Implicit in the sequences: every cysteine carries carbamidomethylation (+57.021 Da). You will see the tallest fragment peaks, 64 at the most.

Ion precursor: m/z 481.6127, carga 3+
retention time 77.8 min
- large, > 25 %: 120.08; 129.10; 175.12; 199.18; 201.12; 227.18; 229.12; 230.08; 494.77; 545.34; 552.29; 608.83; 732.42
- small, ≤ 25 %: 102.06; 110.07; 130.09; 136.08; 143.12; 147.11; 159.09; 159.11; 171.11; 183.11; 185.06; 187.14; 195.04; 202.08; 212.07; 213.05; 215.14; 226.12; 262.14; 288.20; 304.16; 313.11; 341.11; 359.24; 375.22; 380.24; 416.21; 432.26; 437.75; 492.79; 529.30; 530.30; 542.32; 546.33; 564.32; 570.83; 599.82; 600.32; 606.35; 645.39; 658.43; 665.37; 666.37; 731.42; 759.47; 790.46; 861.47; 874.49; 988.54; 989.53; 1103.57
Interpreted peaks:
mz,ion
175.12,y1
304.16,y2
432.26,y3
545.34,y4
658.43,y5
759.47,y6
380.24,y6++
874.49,y7
437.75,y7++
988.54,y8
494.77,y8++
1103.57,y9
552.29,y9++
608.83,y10++
665.37,y11++
227.18,b2
599.82,y10-H2O++
600.32,y10-NH3++
199.18,a2
187.14,int(TL-CO)
201.12,int(LD-CO)
202.08,int(DN-CO)
215.14,int(TL)
229.12,int(LD)
230.08,int(DN)
102.06,E immonium
Proposed peptides:
  ILLDNDTLLKER, 0.99
PTMs: none | Precursor error: +1.5 ppm | Cleavages seen: 11 of 11 | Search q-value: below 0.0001 | Residues whose order the peaks leave open: none

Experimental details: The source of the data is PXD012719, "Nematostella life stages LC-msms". The origin of the sample is Nematostella vectensis. Protein digestion was performed with trypsin. Instrument and fragmentation method: Q Exactive, HCD.